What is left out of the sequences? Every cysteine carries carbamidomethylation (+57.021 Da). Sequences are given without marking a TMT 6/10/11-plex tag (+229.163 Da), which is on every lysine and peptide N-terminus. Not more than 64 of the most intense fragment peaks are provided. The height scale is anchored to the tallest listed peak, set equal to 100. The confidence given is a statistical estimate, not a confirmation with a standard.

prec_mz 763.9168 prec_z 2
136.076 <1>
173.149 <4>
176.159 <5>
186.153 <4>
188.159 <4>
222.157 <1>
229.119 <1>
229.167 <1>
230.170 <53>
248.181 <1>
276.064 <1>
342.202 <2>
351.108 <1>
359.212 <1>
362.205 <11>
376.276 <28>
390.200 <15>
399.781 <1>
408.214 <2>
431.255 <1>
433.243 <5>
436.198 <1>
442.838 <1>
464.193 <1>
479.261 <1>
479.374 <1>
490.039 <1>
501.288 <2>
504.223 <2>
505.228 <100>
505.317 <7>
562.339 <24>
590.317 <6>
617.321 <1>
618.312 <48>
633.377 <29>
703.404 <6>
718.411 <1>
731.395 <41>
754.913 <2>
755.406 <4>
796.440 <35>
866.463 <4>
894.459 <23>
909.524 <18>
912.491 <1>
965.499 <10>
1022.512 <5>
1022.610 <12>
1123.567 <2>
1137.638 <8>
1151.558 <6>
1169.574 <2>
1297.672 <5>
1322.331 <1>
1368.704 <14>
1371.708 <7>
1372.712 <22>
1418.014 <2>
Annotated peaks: 376.276: y1 +K; 505.317: y2 +E; 562.339: y3 +G; 633.377: y4 +A; 796.440: y5 +Y; 909.524: y6 +I; 1022.610: y7 +I; 1137.638: y8 +D; 390.200: b1 +C; 505.228: b2 +D; 618.312: b3 +I; 731.395: b4 +I; 894.459: b5 +Y; 965.499: b6 +A; 1022.512: b7 +G; 1151.558: b8 +E; 362.205: a1; 590.317: a3; 703.404: a4; 866.463: a5; 1123.567: a8; 754.913: parent-H2O++; 755.406: parent-NH3++; 229.119: internal-DI; 342.202: internal-DII; 136.076: immonium Y; 230.170: whole tag
Peptide candidates:
#1 CDIIYAGEK, very high
PTMs: only the fixed ones | Calculated mass: 1525.8216 Da | Share of listed intensity explained: 83% | Backbone bonds with an ion: 8 of 8 | Protein match: Enoyl-CoA hydratase, mitochondrial (ECHS1, P30084) | Precursor neutral mass: 1525.819 Da | Cleavage: one end was not made by the enzyme

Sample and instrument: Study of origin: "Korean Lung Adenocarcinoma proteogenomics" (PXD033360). The sample was obtained from Homo sapiens. Conditions of this sample: material: lung tissue; clinical group: never-smoker lung adenocarcinoma without EGFR or ALK alteration; extract: tryptic peptides, high-pH reversed-phase fraction, global proteome; fraction: 14. The protein sample was treated with trypsin for digestion. The instrument in this experiment was Q Exactive; ions were fragmented by HCD.